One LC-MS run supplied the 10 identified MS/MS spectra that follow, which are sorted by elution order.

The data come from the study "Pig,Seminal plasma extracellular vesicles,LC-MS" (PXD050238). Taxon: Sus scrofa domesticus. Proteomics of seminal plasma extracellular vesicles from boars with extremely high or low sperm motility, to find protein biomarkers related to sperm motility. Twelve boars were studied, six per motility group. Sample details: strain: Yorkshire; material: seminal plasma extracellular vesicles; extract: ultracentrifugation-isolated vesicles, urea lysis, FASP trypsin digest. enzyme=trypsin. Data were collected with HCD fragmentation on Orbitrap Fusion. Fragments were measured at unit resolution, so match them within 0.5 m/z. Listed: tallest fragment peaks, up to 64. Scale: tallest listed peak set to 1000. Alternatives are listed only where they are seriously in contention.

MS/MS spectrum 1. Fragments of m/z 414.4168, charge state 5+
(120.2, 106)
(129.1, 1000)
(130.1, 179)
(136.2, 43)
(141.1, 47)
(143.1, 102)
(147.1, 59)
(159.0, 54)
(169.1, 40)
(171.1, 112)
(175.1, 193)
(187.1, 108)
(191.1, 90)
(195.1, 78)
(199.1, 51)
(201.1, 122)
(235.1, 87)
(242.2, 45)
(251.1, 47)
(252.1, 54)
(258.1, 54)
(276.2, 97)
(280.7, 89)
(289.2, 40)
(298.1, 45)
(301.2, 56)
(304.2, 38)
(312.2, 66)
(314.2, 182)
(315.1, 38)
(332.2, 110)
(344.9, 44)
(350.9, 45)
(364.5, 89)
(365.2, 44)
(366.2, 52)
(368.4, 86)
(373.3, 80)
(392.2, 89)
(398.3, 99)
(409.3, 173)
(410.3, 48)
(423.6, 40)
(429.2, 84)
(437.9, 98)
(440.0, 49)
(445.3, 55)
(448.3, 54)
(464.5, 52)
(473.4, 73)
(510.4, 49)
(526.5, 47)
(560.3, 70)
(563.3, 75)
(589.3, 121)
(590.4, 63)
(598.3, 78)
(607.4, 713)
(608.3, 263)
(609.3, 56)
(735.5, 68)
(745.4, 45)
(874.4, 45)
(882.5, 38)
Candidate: GHHLDQGEAAVAFKPTPHR
How sure: confident
Calculated monoisotopic mass: 2067.0399 Da | Neutral mass: 2067.048 Da
Matched peaks: 120.2: imm. F | 175.1: y1+ | 195.1: b2+ | 280.7: b5++ | 312.2: y2+ | 314.2: b3-H2O+ | 332.2: b3+ | 368.4: y6++ | 373.3: b7++ | 392.2: y3-NH3+ | 409.3: y3+ | 410.3: y3+ isotope | 437.9: b8++ | 445.3: b4+ | 473.4: b9++ | 510.4: y4+ | 560.3: b5+ | 607.4: y5+ | 608.3: y5+ isotope | 735.5: y6+ | 745.4: b7+ | 874.4: b8+ | 882.5: y7+

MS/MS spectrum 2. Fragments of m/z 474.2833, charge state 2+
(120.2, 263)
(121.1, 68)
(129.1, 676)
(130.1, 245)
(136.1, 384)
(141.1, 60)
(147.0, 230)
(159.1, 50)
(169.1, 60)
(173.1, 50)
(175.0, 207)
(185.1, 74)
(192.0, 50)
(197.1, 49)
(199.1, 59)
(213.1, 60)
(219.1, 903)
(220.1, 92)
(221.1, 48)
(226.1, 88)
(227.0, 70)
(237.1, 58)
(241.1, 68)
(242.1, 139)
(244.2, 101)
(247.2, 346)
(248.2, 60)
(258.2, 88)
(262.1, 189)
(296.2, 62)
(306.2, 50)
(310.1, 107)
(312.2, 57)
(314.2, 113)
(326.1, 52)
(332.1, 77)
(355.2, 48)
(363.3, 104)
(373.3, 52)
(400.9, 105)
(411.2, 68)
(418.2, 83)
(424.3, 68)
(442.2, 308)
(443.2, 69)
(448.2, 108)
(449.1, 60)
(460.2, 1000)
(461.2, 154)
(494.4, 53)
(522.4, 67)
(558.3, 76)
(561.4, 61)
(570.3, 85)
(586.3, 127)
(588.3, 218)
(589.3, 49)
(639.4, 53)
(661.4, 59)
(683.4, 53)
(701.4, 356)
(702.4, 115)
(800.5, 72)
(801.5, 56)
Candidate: FVLKPTDK
How sure: confident
Calculated monoisotopic mass: 946.5488 Da | Neutral mass: 946.552 Da
Matched peaks: 129.1: y1-H2O+ | 147.0: y1+ | 219.1: a2+ | 244.2: y2-H2O+ | 247.2: b2+ | 262.1: y2+ | 363.3: y3+ | 400.9: y7++ | 460.2: y4+ | 461.2: y4+ isotope | 570.3: y5-H2O+ | 588.3: y5+ | 589.3: y5+ isotope | 683.4: y6-H2O+ | 701.4: y6+ | 702.4: y6+ isotope | 800.5: y7+

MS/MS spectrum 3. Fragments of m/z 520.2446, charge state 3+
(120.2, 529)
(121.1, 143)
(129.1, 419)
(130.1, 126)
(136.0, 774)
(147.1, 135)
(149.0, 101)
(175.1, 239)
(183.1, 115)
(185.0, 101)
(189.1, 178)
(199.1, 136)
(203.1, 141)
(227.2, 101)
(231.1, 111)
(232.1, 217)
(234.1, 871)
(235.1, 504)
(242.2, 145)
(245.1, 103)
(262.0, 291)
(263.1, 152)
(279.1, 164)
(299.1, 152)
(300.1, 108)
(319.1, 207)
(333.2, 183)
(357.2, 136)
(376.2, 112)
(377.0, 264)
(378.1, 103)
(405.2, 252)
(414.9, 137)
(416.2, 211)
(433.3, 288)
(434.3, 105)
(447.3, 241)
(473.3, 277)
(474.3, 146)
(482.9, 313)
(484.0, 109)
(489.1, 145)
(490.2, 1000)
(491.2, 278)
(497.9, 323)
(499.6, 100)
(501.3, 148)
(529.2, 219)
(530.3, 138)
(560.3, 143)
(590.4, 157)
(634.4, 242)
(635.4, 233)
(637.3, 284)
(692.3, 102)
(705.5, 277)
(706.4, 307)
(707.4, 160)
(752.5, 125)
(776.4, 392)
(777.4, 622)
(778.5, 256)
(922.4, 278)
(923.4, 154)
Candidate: KLDTAYDDFGNSGR
How sure: confident
Calculated monoisotopic mass: 1557.7059 Da | Neutral mass: 1557.712 Da
Matched peaks: 120.2: imm. F | 136.0: imm. Y | 175.1: y1+ | 232.1: y2+ | 242.2: b2+ | 319.1: y3+ | 357.2: b3+ | 416.2: y4-NH3+ | 433.3: y4+ | 490.2: y5+ | 491.2: y5+ isotope | 501.3: a5+ | 529.2: b5+ | 637.3: y6+ | 692.3: b6+ | 752.5: y7+ | 922.4: b8+ | 923.4: b8+ isotope

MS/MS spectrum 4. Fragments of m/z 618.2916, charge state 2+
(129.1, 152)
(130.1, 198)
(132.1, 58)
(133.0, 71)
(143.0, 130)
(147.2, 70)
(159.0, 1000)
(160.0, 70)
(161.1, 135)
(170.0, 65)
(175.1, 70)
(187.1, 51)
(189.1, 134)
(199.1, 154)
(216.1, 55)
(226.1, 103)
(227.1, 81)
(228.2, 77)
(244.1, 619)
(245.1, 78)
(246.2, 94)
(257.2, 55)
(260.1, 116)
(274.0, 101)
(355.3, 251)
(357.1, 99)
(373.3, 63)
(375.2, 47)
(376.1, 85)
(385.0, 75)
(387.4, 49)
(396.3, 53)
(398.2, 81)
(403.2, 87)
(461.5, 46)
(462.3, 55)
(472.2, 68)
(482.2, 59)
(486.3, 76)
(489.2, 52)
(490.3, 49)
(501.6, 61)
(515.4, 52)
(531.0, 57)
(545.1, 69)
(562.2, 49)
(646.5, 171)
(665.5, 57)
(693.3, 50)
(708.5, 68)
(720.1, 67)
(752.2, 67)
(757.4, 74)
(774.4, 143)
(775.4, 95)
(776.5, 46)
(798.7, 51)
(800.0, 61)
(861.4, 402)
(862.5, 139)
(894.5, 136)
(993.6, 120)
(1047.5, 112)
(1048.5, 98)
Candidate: STWSQC(cam)IEPK
How sure: confident
Calculated monoisotopic mass: 1234.5652 Da | Neutral mass: 1234.569 Da
Matched peaks: 129.1: y1-H2O+ | 130.1: y1-NH3+ | 147.2: y1+ | 159.0: imm. W | 161.1: a2+ | 189.1: b2+ | 226.1: y2-H2O+ | 244.1: y2+ | 355.3: y3-H2O+ | 357.1: b3-H2O+ | 373.3: y3+ | 375.2: b3+ | 462.3: b4+ | 486.3: y4+ | 646.5: y5+ | 757.4: y6-NH3+ | 774.4: y6+ | 861.4: y7+ | 862.5: y7+ isotope | 1047.5: y8+

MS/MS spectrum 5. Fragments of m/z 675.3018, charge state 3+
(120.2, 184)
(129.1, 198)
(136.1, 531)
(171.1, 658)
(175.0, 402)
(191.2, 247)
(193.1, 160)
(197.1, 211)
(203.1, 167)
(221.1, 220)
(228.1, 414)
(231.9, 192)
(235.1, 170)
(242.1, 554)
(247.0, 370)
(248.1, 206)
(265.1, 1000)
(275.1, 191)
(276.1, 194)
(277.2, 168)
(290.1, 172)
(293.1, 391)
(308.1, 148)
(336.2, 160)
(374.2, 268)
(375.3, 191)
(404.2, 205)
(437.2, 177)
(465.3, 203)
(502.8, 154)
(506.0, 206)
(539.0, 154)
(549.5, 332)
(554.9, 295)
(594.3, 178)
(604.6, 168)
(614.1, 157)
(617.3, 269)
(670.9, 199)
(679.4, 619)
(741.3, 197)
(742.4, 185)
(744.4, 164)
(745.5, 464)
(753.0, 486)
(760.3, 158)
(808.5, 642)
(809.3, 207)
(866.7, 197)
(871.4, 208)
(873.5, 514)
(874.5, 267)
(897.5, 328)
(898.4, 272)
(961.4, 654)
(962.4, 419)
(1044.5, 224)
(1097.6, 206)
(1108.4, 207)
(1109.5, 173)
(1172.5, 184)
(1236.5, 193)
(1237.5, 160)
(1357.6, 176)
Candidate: EYVQFMESHQQNVNDR
How sure: confident
Calculated monoisotopic mass: 2022.8854 Da | Neutral mass: 2022.884 Da
Matched peaks: 120.2: imm. F | 136.1: imm. Y | 175.0: y1+ | 265.1: a2+ | 275.1: b2-H2O+ | 290.1: y2+ | 293.1: b2+ | 374.2: b3-H2O+ | 404.2: y3+ | 506.0: y8++ | 549.5: y9++ | 614.1: y10++ | 617.3: y5+ | 679.4: y11++ | 745.5: y6+ | 753.0: y12++ | 866.7: y14++ | 873.5: y7+ | 874.5: y7+ isotope | 1097.6: y9+ | 1357.6: y11+

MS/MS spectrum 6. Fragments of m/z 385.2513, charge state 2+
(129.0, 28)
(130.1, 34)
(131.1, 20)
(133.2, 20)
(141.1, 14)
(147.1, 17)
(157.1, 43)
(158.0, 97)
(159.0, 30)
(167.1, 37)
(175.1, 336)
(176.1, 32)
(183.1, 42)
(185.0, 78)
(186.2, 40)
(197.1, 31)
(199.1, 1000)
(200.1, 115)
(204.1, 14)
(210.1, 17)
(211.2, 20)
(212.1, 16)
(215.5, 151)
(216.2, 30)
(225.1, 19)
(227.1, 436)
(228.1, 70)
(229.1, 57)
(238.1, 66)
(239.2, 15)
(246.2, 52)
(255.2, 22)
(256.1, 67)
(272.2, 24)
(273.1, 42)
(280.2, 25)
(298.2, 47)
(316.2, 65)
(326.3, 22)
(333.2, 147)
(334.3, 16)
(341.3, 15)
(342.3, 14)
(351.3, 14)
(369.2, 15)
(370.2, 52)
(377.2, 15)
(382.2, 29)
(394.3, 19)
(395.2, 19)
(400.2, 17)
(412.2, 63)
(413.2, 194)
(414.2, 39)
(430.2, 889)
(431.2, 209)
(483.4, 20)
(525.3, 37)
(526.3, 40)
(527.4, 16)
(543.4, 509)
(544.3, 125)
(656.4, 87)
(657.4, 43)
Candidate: LLLPSAR
How sure: confident
Calculated monoisotopic mass: 768.4858 Da | Neutral mass: 768.488 Da
Matched peaks: 157.1: y1-H2O+ | 158.0: y1-NH3+ | 175.1: y1+ | 199.1: a2+ | 215.5: y4++ | 227.1: b2+ | 246.2: y2+ | 272.2: y5++ | 316.2: y3-NH3+ | 333.2: y3+ | 412.2: y4-H2O+ | 413.2: y4-NH3+ | 414.2: y4-NH3+ isotope | 430.2: y4+ | 431.2: y4+ isotope | 525.3: y5-H2O+ | 526.3: y5-NH3+ | 527.4: y5-NH3+ isotope | 543.4: y5+ | 544.3: y5+ isotope | 656.4: y6+ | 657.4: y6+ isotope

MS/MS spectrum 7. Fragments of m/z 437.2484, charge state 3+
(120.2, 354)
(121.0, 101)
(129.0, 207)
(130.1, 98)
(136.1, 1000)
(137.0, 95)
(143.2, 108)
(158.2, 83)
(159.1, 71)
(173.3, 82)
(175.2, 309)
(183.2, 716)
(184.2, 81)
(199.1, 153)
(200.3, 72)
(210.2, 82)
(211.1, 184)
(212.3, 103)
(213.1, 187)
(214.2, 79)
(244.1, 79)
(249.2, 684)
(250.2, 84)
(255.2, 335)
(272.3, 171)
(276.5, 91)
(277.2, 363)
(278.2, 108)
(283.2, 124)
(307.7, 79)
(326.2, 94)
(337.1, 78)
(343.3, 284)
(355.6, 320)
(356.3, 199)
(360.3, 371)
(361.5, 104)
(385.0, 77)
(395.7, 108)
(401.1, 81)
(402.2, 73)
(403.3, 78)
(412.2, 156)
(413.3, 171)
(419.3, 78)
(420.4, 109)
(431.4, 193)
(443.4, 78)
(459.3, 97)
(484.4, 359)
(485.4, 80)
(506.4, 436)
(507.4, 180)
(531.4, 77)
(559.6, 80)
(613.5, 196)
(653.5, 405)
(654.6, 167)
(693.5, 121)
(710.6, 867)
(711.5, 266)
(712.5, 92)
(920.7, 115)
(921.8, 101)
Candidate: IYIPLPEAHTR
How sure: confident
Calculated monoisotopic mass: 1308.7190 Da | Neutral mass: 1308.723 Da
Matched peaks: 136.1: imm. Y | 158.2: y1-NH3+ | 175.2: y1+ | 249.2: a2+ | 277.2: b2+ | 355.6: y6++ | 403.3: y7-H2O++ | 412.2: y7++ | 413.3: y3+ | 431.4: p-H2O+++ | 459.3: a4+ | 484.4: y4+ | 485.4: y4+ isotope | 613.5: y5+ | 710.6: y6+ | 711.5: y6+ isotope

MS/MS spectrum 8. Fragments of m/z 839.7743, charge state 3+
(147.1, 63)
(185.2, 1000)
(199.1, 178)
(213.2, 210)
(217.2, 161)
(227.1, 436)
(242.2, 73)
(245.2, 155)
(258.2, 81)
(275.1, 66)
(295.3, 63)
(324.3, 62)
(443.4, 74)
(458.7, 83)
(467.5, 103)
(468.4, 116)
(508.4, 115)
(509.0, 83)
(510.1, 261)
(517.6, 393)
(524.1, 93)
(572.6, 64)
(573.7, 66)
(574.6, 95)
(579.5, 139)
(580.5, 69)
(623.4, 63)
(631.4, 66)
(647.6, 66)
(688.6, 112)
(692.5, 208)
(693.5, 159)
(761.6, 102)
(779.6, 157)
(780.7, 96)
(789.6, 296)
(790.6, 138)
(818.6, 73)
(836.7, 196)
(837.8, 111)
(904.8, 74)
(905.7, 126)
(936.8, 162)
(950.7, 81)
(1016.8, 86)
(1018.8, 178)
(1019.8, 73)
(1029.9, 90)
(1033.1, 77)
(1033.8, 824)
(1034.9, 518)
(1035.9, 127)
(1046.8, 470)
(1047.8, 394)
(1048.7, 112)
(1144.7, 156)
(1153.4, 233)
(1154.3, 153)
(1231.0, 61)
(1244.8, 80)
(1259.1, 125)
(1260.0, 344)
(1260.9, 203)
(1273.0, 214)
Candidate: VIPSQEHLSGPLPEPFTNGEIQK
How sure: confident
Calculated monoisotopic mass: 2516.2911 Da | Neutral mass: 2516.301 Da
Matched peaks: 185.2: a2+ | 213.2: b2+ | 517.6: y4+ | 573.7: b11++ | 574.6: y5+ | 688.6: y6+ | 789.6: y7+ | 790.6: y7+ isotope | 904.8: b8+ | 936.8: y8+ | 1016.8: y9-NH3+ | 1033.8: y9+ | 1034.9: y9+ isotope | 1153.4: y21++ | 1260.0: y11+ | 1260.9: y11+ isotope

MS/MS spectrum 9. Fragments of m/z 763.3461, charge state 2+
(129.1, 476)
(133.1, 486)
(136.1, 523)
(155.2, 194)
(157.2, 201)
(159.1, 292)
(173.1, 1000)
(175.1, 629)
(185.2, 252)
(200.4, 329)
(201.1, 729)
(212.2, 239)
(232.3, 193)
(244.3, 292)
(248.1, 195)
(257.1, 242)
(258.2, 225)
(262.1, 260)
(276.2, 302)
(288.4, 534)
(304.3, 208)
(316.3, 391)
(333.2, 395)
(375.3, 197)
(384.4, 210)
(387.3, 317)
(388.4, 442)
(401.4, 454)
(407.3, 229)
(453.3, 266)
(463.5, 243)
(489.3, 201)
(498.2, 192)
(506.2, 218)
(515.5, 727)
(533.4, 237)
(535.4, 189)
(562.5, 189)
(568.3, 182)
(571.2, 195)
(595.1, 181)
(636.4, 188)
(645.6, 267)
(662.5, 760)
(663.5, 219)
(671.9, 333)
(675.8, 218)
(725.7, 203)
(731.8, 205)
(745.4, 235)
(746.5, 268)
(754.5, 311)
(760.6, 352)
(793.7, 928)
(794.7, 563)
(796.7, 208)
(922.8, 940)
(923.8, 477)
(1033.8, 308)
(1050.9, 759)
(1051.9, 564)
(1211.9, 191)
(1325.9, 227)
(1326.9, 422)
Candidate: AEDC(cam)QEMFNLLR
How sure: confident
Calculated monoisotopic mass: 1524.6701 Da | Neutral mass: 1524.678 Da
Matched peaks: 157.2: y1-H2O+ | 173.1: a2+ | 175.1: y1+ | 201.1: b2+ | 288.4: y2+ | 316.3: b3+ | 384.4: y3-NH3+ | 401.4: y3+ | 515.5: y4+ | 645.6: y5-NH3+ | 662.5: y5+ | 663.5: y5+ isotope | 754.5: p-H2O++ | 793.7: y6+ | 794.7: y6+ isotope | 922.8: y7+ | 923.8: y7+ isotope | 1050.9: y8+ | 1051.9: y8+ isotope | 1325.9: y10+

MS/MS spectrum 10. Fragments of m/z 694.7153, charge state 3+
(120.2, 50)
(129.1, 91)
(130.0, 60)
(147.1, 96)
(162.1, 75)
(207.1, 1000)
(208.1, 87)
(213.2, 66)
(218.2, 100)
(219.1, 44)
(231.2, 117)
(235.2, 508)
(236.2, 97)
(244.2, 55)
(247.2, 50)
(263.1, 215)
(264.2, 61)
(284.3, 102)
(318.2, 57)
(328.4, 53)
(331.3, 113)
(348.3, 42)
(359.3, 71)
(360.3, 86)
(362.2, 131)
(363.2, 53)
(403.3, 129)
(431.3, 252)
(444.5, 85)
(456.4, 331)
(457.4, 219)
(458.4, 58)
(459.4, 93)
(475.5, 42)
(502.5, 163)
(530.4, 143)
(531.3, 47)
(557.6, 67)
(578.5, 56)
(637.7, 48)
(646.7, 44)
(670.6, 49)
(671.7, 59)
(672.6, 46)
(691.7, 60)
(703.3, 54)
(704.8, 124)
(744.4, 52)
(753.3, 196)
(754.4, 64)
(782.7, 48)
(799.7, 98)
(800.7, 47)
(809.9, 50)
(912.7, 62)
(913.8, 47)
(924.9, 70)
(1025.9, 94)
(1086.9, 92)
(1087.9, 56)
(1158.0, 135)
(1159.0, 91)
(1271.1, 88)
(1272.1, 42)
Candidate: SFTELPHLAGTEQNLLLAK
How sure: confident
Calculated monoisotopic mass: 2081.1157 Da | Neutral mass: 2081.124 Da
Matched peaks: 120.2: imm. F | 129.1: y1-H2O+ | 147.1: y1+ | 207.1: a2+ | 218.2: y2+ | 235.2: b2+ | 318.2: b3-H2O+ | 331.3: y3+ | 444.5: y4+ | 502.5: y14+++ | 557.6: y5+ | 578.5: b5+ | 671.7: y6+ | 704.8: y13++ | 753.3: y14++ | 799.7: y7+ | 800.7: y7+ isotope | 809.9: y15++ | 1086.9: y10+ | 1087.9: y10+ isotope | 1158.0: y11+ | 1159.0: y11+ isotope